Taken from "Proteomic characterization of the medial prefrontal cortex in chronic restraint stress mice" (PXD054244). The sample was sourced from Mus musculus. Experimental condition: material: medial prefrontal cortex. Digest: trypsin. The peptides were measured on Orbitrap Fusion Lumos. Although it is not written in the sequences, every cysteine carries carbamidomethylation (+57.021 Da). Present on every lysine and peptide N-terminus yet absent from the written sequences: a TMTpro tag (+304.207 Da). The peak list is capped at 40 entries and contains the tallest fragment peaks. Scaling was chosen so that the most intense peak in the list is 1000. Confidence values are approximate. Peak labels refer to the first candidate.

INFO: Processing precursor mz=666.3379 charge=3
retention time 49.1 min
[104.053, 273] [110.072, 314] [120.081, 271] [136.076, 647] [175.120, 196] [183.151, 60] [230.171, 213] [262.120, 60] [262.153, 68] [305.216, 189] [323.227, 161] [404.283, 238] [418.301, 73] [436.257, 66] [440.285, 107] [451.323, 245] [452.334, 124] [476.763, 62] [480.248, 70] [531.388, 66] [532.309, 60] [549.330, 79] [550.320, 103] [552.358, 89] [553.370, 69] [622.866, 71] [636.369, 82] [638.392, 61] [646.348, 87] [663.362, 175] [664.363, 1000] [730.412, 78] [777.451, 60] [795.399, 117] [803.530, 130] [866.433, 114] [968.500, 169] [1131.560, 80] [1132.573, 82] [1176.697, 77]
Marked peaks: 175.120 = y_1 +R; 663.362 = y_6; 968.500 = y_9 +GTF; 1131.560 = y_10 +Y; 550.320 = b_3 +GTS; 664.363 = b_4 +N; 795.399 = b_5 +M; 866.433 = b_6 +A; 532.309 = b_3-H2O; 646.348 = b_4-H2O; 636.369 = a_4; 262.120 = FN internal; 104.053 = imm M; 120.081 = imm F; 136.076 = imm Y; 305.216 = cleaved tag
Suggested sequence: GTSNMAYGTFNFLGGR
Conf.: good
Modified residues: only the fixed ones | Mass error: +6.1 ppm | Matched intensity: 58% | Bond coverage: 7 of 15 | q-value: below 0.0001 | Source protein: Netrin receptor UNC5A (Unc5a, Q8K1S4) | Location: 494-509